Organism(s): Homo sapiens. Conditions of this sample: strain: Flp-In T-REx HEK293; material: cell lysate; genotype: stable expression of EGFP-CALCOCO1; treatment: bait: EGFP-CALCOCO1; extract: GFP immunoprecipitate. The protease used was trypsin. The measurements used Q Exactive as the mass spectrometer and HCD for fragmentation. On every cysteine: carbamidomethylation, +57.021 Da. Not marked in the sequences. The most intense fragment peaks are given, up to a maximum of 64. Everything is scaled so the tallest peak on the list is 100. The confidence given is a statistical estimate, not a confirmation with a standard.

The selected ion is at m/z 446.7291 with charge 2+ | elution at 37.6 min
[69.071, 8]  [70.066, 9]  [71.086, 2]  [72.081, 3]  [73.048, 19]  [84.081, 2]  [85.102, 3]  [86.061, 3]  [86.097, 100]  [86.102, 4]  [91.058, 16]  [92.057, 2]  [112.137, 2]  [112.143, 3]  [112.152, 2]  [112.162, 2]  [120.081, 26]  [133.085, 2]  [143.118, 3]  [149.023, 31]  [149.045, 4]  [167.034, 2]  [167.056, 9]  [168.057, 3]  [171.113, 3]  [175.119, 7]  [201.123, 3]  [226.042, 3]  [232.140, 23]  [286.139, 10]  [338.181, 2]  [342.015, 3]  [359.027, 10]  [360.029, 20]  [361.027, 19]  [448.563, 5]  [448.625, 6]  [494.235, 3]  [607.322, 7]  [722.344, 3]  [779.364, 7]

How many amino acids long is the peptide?
Residues: 8.

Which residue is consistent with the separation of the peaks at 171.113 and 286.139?
Gap 115.026: aspartate (D), residue mass 115.027.

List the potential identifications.
IGDLFN(+0.98)GR
Estimated confidence: 0.98

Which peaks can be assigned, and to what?
86.097 -> L/I immonium, 120.081 -> F immonium, 232.140 -> y2, 286.139 -> b3, 779.364 -> y7, 175.119 -> y1, 607.322 -> y5, 171.113 -> b2, 494.235 -> y4, 143.118 -> a2, 722.344 -> y6